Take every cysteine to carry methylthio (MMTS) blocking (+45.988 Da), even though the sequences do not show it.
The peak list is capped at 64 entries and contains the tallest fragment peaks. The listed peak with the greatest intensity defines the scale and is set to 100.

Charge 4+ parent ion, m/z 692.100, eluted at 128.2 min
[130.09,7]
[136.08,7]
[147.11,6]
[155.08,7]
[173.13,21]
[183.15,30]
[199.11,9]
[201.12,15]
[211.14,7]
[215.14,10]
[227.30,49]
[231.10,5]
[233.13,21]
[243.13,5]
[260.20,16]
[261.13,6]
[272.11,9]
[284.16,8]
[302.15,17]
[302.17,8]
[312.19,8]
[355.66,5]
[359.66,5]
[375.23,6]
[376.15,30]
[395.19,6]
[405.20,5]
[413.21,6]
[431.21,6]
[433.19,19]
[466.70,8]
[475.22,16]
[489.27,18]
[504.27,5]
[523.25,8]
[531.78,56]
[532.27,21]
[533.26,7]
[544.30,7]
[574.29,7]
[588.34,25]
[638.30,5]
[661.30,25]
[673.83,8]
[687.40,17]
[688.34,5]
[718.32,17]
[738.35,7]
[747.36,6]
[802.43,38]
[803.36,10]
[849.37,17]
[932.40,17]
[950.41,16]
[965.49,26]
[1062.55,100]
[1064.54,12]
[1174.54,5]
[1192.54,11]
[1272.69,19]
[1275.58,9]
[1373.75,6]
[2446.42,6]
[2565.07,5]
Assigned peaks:
ion	m/z
y1 +K	147.11
y2 +L	260.20
y3 +D	375.23
y4 +N	489.27
y5 +V	588.34
y6 +V	687.40
y7 +D	802.43
y8 +Y	965.49
y9 +P	1062.55
y9++	531.78
y11 +PI	1272.69
b2 +PG	155.08
b3 +F	302.15
b4 +M	433.19
b6 +VE	661.30
b7 +G	718.32
b8 +M	849.37
b9 +T	950.41
b11 +LE	1192.54
y1-NH3	130.09
b9-H2O	932.40
b11-H2O	1174.54
b12-H2O	1275.58
a4	405.20
TV-CO internal	173.13
PI-CO internal	183.15
TP internal	199.11
TV internal	201.12
PI internal	211.14
TL internal	215.14
ET internal	231.10
PY-CO internal	233.13
LE internal	243.13
PY internal	261.13
TVT-H2O internal	284.16
TVT internal	302.17
TPI internal	312.19
PYD internal	376.15
ETVT internal	431.21
MTLE internal	475.22
PYDVV internal	574.29
PYDVVN internal	688.34
imm. Y	136.08
Assignment: PGFMVEGMTLETVTPIPYDVVNDLK 0.99
Mods: none
Calculated mass: 2764.3703 Da
Bonds covered: 18 of 24
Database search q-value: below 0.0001
Precursor neutral mass: 2764.371 Da
Residues whose order the peaks leave open: P1-G2, V5-E6, L10-E11, T12-T14, P15-I16

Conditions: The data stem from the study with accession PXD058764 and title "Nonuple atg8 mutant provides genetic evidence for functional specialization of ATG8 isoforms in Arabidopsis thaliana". The sample is from Arabidopsis thaliana. Conditions of this sample: strain: Col-0; material: seedlings, 7-day-old; extract: streptavidin pull-down of biotinylated proteins, on-bead trypsin digest. Digestion of the proteins employed trypsin. The measurements used Orbitrap Exploris 480 as the mass spectrometer and HCD for fragmentation.